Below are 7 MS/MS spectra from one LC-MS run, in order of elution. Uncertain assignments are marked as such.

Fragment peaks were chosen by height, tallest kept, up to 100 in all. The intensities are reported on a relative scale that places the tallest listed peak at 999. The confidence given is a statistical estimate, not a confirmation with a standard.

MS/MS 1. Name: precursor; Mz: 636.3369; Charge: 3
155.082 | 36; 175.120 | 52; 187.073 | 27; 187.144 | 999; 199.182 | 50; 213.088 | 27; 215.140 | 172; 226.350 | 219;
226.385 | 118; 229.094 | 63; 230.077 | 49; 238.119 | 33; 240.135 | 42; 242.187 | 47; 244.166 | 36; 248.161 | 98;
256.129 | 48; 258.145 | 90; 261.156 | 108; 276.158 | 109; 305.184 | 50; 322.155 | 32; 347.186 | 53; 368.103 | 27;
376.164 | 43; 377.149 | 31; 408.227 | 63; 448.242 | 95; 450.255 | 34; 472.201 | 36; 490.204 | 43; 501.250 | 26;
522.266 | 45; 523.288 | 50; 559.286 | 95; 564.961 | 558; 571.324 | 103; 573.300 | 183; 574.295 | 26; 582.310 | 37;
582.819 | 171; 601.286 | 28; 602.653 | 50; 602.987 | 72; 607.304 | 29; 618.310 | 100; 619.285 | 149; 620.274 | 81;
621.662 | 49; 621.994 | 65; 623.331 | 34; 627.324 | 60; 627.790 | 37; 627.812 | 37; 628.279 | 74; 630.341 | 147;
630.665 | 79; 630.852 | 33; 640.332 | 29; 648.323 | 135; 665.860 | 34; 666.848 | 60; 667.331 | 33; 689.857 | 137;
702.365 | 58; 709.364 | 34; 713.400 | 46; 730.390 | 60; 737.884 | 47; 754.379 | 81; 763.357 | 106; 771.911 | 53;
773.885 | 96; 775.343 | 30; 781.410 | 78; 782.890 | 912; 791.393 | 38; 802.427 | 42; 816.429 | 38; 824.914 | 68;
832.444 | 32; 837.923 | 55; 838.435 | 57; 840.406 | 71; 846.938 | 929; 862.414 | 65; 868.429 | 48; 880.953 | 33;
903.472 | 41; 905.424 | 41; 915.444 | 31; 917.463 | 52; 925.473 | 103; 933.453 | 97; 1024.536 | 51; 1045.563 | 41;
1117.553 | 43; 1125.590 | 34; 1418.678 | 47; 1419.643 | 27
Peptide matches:
1. TLKGETTTK(me)AVDAETAEK 90%
Theoretical neutral mass: 1905.9895 Da | Bond coverage: 15 of 17 | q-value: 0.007 | Source protein: Immunoglobulin G-binding protein G (spg, P06654) | Stretches of unproven order: T15-A16
Annotated peaks: 276.158 y2, 448.242 y4, 648.323 y6, 763.357 y7, 862.414 y8, 933.453 y9, 689.857 y13++, 754.379 y14++, 782.890 y15++, 522.266 y15+++, 846.938 y16++, 564.961 y16+++, 903.472 y17++, 602.653 y17+++, 215.140 b2, 630.341 b6, 832.444 b8, 665.860 b13++, 730.390 b14++, 816.429 b16++, 880.953 b17++, 258.145 y2-H2O, 915.444 y9-H2O, 773.885 y15-H2O++, 837.923 y16-H2O++, 838.435 y16-NH3++, 771.911 b15-H2O++, 187.144 a2, 630.665 p-NH3+++, 187.073 GE internal, 242.187 LK internal, 244.166 TK(me) internal, 602.987 y17+++ isotope

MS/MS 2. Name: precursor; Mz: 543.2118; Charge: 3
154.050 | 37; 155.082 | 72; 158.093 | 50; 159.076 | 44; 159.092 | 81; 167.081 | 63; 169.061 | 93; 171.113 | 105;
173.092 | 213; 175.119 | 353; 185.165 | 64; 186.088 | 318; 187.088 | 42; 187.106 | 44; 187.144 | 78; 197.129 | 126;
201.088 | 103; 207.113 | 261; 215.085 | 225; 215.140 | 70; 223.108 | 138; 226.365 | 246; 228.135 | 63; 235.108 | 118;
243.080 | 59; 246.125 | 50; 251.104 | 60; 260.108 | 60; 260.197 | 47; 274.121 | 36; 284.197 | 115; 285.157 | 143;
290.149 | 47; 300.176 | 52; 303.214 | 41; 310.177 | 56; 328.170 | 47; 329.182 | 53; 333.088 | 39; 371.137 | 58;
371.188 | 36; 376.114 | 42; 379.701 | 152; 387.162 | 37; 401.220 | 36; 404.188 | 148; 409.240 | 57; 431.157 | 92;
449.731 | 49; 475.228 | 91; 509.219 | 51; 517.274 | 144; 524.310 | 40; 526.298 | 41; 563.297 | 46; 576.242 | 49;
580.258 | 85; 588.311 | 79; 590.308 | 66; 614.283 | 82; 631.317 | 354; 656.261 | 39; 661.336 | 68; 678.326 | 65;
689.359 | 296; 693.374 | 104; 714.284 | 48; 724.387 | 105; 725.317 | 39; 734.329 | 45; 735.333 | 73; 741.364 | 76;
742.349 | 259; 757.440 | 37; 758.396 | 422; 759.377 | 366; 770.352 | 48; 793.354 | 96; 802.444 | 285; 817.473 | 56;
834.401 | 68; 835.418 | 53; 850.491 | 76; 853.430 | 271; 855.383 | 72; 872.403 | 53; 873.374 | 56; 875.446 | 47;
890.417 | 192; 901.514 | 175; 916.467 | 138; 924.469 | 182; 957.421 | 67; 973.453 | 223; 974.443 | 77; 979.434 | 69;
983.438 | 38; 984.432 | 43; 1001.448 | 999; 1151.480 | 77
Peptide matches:
1. AEDC(cam)GDWDDMEKR with an M+1 precursor 90%
Theoretical neutral mass: 1625.6086 Da | Bond coverage: 9 of 12 | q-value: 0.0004 | Source protein: Beta/gamma crystallin domain-containing protein 1 (CRYBG1, Q9Y4K1) | Stretches of unproven order: A1-E2, G5-D6, M10-E11
Annotated peaks: 175.119 y1, 303.214 y2, 563.297 y4, 678.326 y5, 793.354 y6, 979.434 y7, 1151.480 y9, 576.242 y9++, 656.261 y10++, 201.088 b2, 158.093 y1-NH3, 173.092 a2, 159.092 immonium W

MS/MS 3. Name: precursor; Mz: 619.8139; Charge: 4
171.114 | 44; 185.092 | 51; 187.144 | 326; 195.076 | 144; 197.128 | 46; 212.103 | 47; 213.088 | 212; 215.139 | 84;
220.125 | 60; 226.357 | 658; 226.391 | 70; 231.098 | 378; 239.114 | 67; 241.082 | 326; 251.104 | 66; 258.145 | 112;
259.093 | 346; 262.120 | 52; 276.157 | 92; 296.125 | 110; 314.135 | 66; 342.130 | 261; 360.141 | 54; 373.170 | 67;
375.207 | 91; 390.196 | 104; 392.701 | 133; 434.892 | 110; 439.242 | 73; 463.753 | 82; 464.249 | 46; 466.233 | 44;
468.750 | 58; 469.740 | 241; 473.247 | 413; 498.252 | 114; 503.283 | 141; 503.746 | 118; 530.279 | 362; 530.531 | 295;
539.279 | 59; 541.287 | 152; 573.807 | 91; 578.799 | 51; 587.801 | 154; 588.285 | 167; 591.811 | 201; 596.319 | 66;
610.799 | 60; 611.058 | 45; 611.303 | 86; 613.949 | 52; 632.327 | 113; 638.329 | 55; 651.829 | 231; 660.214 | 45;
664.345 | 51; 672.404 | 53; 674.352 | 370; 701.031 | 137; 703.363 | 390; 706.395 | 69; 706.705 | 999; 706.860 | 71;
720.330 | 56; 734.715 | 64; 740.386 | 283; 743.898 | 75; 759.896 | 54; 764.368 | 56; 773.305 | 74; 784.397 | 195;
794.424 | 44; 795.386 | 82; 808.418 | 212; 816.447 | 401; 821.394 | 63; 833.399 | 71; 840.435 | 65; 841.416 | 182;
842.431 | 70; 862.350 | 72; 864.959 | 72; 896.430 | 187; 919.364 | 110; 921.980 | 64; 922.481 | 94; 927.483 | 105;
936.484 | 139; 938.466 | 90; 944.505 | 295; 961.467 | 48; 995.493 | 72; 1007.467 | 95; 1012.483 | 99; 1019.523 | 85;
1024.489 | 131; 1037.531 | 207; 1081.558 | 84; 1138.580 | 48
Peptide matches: not identified

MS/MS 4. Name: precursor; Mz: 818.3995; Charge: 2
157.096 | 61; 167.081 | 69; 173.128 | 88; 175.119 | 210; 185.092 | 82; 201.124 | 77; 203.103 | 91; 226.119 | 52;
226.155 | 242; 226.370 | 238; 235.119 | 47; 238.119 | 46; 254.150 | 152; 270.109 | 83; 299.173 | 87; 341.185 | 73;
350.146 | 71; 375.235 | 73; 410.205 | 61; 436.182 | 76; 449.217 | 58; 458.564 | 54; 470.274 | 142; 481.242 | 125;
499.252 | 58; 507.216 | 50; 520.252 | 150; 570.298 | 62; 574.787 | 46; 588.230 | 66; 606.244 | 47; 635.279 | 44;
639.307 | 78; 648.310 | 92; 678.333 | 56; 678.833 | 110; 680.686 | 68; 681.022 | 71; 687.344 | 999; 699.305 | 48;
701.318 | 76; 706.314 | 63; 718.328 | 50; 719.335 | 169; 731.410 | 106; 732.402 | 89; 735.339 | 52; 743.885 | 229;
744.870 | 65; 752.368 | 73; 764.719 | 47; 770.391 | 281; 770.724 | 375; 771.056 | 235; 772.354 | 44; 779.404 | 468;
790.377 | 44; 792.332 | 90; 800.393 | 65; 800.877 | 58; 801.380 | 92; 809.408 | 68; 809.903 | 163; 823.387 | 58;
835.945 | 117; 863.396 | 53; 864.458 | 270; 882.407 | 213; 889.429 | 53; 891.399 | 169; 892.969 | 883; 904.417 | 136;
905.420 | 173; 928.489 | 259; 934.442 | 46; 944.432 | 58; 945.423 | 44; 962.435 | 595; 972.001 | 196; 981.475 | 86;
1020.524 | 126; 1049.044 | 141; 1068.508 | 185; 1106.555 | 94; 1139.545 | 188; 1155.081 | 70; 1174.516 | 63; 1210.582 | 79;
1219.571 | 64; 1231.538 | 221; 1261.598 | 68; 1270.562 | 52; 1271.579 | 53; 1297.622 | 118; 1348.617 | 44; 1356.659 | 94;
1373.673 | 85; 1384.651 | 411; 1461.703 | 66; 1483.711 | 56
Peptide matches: no reliable match

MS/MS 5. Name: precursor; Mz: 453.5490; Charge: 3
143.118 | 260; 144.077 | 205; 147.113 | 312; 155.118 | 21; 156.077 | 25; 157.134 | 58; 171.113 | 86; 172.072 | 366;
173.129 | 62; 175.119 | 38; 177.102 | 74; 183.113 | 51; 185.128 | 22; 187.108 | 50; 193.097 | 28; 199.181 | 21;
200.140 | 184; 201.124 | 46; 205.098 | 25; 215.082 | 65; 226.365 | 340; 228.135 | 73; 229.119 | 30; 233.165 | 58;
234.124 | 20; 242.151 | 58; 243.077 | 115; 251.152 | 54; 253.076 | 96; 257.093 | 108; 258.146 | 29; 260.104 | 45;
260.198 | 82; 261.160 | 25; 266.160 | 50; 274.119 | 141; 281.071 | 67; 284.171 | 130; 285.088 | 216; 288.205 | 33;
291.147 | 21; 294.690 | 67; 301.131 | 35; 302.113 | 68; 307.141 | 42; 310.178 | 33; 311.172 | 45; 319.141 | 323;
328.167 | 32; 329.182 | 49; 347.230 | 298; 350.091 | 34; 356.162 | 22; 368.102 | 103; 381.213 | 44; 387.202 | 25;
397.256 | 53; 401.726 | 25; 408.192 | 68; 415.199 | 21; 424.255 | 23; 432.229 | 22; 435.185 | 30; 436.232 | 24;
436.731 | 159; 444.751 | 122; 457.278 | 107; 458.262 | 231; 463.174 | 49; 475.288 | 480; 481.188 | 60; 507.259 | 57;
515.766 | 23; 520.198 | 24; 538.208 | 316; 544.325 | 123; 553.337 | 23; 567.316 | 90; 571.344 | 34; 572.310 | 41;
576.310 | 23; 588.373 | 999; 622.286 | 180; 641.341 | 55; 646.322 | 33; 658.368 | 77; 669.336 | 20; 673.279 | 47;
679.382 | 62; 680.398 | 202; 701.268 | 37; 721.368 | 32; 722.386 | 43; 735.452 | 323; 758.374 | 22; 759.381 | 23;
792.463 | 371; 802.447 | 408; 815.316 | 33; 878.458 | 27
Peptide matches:
1. C(pyrocam)HSLGYNFIHK 75%
Annotated peaks: 147.113 y1, 284.171 y2, 397.256 y3, 544.325 y4, 658.368 y5, 878.458 y7, 281.071 b2, 368.102 b3, 481.188 b4, 538.208 b5, 701.268 b6, 815.316 b7, 266.160 y2-H2O, 641.341 y5-NH3, 350.091 b3-H2O, 463.174 b4-H2O, 520.198 b5-H2O, 253.076 a2, 673.279 a6

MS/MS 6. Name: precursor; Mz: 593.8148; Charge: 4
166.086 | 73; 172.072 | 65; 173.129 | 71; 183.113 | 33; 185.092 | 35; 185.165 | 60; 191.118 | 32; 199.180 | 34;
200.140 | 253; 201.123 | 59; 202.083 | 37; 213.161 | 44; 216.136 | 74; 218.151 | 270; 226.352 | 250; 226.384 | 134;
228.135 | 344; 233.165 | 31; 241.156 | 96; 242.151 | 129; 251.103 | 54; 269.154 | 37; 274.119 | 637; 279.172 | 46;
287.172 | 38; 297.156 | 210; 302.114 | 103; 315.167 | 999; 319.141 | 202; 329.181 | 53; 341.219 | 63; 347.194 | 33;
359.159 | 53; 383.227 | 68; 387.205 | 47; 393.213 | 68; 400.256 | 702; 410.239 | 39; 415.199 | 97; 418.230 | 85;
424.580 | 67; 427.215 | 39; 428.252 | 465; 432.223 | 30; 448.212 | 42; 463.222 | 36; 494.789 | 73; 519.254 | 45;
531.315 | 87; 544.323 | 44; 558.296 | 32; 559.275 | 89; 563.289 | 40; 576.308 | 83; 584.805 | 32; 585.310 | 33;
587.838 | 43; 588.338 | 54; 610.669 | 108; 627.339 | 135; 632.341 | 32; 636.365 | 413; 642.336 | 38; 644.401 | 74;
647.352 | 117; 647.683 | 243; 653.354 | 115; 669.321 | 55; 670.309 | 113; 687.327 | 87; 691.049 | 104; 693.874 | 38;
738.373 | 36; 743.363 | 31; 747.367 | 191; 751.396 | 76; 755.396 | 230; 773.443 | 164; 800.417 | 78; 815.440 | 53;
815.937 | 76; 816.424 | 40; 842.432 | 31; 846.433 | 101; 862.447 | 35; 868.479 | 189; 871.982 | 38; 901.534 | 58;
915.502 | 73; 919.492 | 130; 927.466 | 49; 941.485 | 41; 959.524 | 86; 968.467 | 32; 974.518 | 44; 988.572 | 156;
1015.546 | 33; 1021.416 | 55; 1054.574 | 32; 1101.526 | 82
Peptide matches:
1. NGFIQ(-nh3)SLKDDPSVSKEILAEAK 75%
Annotated peaks: 218.151 y2, 347.194 y3, 418.230 y4, 531.315 y5, 644.401 y6, 773.443 y7, 901.534 y8, 988.572 y9, 494.789 y9++, 544.323 y10++, 587.838 y11++, 636.365 y12++, 424.580 y12+++, 693.874 y13++, 751.396 y14++, 815.440 y15++, 871.982 y16++, 915.502 y17++, 610.669 y17+++, 647.683 y18+++, 172.072 b2, 319.141 b3, 432.223 b4, 1101.526 b10, 200.140 y2-H2O, 201.123 y2-NH3, 329.181 y3-H2O, 302.114 b3-NH3, 415.199 b4-NH3, 359.159 KDD internal, 588.338 y11++ isotope, 815.937 y15++ isotope

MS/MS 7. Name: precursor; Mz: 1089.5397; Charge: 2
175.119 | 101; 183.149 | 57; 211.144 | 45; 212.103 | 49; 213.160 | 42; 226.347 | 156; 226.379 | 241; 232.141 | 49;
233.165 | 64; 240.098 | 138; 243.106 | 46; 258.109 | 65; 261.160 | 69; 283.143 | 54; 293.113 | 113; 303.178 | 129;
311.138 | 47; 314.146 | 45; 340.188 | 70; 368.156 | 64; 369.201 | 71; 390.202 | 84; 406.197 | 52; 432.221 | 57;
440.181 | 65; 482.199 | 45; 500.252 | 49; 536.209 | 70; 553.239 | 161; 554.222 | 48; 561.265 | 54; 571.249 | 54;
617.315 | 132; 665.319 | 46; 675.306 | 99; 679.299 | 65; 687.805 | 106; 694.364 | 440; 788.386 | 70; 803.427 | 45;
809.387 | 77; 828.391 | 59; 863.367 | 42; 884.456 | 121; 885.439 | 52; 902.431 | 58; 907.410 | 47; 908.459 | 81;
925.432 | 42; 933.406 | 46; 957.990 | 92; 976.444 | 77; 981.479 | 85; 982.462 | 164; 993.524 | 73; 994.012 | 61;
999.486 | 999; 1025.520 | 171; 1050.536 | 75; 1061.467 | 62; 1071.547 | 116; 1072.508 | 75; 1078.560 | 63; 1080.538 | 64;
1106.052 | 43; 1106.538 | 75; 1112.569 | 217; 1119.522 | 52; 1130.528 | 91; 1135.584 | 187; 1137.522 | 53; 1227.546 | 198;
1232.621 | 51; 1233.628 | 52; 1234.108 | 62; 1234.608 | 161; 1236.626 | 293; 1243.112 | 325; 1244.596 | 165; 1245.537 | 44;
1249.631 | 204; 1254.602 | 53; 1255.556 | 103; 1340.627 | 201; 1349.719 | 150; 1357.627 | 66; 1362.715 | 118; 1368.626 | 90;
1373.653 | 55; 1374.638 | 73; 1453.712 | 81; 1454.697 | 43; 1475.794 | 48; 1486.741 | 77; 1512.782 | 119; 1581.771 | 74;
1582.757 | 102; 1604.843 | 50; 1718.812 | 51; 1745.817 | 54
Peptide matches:
1. FLEFQYLTGGLVDPEVHGR with an M+1 precursor 80%
2. FLEFQ(deam)YLTGGLVDPEVHGR 10%
The 1 Da shift has two readings: isotope or deamidation.
Source protein: Desmoplakin (DSP, P15924)
Annotated peaks, taking the likeliest candidate: 175.119 y1, 232.141 y2, 369.201 y3, 694.364 y6, 809.387 y7, 908.459 y8, 1078.560 y10, 1135.584 y11, 1236.626 y12, 1349.719 y13, 1512.782 y14, 261.160 b2, 390.202 b3, 828.391 b6, 233.165 a2, 1080.538 p-NH3++

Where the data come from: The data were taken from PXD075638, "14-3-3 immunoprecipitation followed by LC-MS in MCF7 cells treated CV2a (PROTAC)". The sample was obtained from Homo sapiens. Pan-14-3-3 antibody immunoprecipitation from 1 mg lysate on protein A/G magnetic beads, on-bead trypsin digestion, C18 desalting; nanoLC C18 50 cm, 68 min gradient, Orbitrap Exploris 480, DDA HCD positive mode. Enzymatic digestion was performed using trypsin. Fragmentation by HCD; spectra measured on Orbitrap Exploris 480.